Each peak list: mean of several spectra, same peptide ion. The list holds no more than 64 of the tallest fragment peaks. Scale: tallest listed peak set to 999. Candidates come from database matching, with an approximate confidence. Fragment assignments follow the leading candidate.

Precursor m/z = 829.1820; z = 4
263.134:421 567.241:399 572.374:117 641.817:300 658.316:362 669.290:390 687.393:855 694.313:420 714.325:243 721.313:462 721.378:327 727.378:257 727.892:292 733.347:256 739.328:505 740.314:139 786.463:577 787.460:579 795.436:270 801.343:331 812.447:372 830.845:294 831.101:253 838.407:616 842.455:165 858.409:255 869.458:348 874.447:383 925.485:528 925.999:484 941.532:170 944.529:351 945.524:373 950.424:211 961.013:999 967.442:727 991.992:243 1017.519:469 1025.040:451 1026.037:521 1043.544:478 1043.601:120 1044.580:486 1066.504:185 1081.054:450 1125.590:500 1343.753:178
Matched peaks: 961.013 (y20++), 687.393 (y7+), 967.442 (b9+), 838.407 (b8+), 787.460 (y8+ isotope), 786.463 (y8+), 925.485 (y19++), 739.328 (b7+), 925.999 (y19++ isotope), 721.313 (b7-H2O+), 1025.040 (y21++), 567.241 (b5+), 945.524 (y10+ isotope), 944.529 (y10+), 950.424 (b9-NH3+), 1066.504 (b10+), 1043.601 (y11+), 572.374 (y6+)
Best hit: SFGFQTAVEVAQQAIDAAHVEAVSAVN[Deamidated]GVGIVK [fairly high]
Modified residues: deamidation on N27
Elemental formula: C147H233N39O48
Calculated mass: 3312.6990 Da

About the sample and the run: Taxon: Zea mays. Which fragmentation method? CID.